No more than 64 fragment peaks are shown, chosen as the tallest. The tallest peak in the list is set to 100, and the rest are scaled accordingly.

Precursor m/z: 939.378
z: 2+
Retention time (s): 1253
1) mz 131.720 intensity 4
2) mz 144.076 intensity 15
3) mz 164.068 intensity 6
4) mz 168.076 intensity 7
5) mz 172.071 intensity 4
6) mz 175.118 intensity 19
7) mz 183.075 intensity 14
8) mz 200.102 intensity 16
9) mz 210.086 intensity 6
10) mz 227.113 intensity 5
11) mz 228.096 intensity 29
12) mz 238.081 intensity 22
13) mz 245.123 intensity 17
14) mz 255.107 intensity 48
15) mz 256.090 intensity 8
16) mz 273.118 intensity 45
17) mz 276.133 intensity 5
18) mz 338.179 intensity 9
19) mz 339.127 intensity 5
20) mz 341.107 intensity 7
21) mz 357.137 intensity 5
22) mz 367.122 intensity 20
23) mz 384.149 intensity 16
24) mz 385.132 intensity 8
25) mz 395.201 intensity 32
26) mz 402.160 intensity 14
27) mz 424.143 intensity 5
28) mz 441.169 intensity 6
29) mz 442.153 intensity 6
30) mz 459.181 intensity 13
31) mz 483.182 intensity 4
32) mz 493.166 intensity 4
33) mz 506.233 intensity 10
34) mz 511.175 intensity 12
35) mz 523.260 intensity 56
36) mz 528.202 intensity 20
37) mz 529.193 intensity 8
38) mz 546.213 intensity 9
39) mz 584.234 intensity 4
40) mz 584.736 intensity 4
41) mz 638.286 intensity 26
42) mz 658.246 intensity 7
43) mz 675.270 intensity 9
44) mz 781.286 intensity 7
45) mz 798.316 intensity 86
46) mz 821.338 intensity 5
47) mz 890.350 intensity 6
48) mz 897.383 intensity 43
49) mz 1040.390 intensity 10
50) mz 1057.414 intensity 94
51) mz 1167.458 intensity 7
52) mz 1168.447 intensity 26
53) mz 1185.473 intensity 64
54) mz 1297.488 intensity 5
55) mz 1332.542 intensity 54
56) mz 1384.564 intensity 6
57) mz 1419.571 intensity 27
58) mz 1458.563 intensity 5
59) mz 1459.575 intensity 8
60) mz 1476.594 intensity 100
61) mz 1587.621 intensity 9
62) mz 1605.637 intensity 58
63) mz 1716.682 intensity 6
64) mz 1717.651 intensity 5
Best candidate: [Carbamidomethyl]-NTEGSFQC[Carbamidomethyl]VC[Carbamidomethyl]DQGYR, probability 80%
Measured neutral mass: 1876.741 Da
Peak annotations: a1 = 144.076 | b1 = 172.071 | y1 = 175.118 | a2 = 245.123 | b2-H2O = 255.107 | b2-NH3 = 256.090 | b2 = 273.118 | int(FQ) = 276.133 | y2 = 338.179 | b3-H2O = 384.149 | b3-NH3 = 385.132 | y3 = 395.201 | b3 = 402.160 | b4-H2O = 441.169 | b4-NH3 = 442.153 | b4 = 459.181 | y4-NH3 = 506.233 | y4 = 523.260 | b5-H2O = 528.202 | b5 = 546.213 | y9-H2O++ = 584.234 | y9-H2O++ isotope = 584.736 | y5 = 638.286 | b6-H2O = 675.270 | y6-NH3 = 781.286 | y6 = 798.316 | b7 = 821.338 | y7 = 897.383 | y8-NH3 = 1040.390 | y8 = 1057.414 | y9-H2O = 1167.458 | y9-NH3 = 1168.447 | y9 = 1185.473 | y10 = 1332.542 | y11 = 1419.571 | y12-NH3 = 1459.575 | y12 = 1476.594 | y13-H2O = 1587.621 | y13 = 1605.637

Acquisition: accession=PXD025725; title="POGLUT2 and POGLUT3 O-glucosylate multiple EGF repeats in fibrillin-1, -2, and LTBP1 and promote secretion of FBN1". Sample source (organism): Homo sapiens. Conditions of this sample: strain: HEK293T; material: recombinant protein purified from conditioned medium; genotype: wild type; protein: LTBP1. Protein cleavage by trypsin. Note that the data were acquired on Q Exactive with HCD fragmentation.